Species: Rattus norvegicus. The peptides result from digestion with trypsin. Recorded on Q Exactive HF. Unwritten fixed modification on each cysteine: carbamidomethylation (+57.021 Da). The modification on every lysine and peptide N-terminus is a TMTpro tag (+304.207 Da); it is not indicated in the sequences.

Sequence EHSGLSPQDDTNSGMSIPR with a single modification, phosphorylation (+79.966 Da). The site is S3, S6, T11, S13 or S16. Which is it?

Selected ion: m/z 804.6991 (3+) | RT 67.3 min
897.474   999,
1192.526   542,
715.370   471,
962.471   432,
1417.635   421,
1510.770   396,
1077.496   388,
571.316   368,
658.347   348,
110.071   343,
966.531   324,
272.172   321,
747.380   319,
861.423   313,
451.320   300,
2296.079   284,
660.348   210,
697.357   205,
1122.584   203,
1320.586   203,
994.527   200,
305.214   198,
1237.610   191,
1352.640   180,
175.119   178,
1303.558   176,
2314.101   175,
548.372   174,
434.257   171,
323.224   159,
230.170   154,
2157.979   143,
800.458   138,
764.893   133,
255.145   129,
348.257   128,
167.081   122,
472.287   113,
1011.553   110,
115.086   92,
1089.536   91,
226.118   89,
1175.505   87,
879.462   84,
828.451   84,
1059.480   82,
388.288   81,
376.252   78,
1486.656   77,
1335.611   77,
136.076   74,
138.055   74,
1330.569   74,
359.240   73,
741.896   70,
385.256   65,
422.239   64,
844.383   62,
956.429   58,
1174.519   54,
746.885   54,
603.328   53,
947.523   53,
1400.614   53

b3 at 658.347, b4 at 715.370 and b5 at 828.451 can be matched with the modification on S6, but not with it on S3. A fit to y9 at 962.471, y11 at 1192.526 and y13 at 1417.635 is obtained with S6 and not with T11. The observation of y9 at 962.471, y11 at 1192.526 and y13 at 1417.635 is consistent with S6 and inconsistent with S13. The site of modification is S6; the peptide is EHSGLS[Phospho]PQDDTNSGMSIPR.

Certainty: 0.99
Fragment ions: y1 (175.119), y2 (272.172), y3 (385.256), y4 (472.287), y5 (603.328), y6 (660.348), y7 (747.380), y8 (861.423), y9 (962.471), y10 (1077.496), y11 (1192.526), y12 (1320.586), y13 (1417.635), b1 (434.257), b2 (571.316), b3 (658.347), b4 (715.370), b5 (828.451), y2-NH3 (255.145), y10-H2O (1059.480), y11-H2O (1174.519), y11-NH3 (1175.505), y12-NH3 (1303.558), y13-NH3 (1400.614), y14-H3PO4 (1486.656), b4-H2O (697.357), b6-H3PO4 (897.474), b7-H3PO4 (994.527), b8-H3PO4 (1122.584), b9-H3PO4 (1237.610), b10-H3PO4 (1352.640), a5 (800.458), internal PQ (226.118), imm. H (110.071), intact tag (305.214)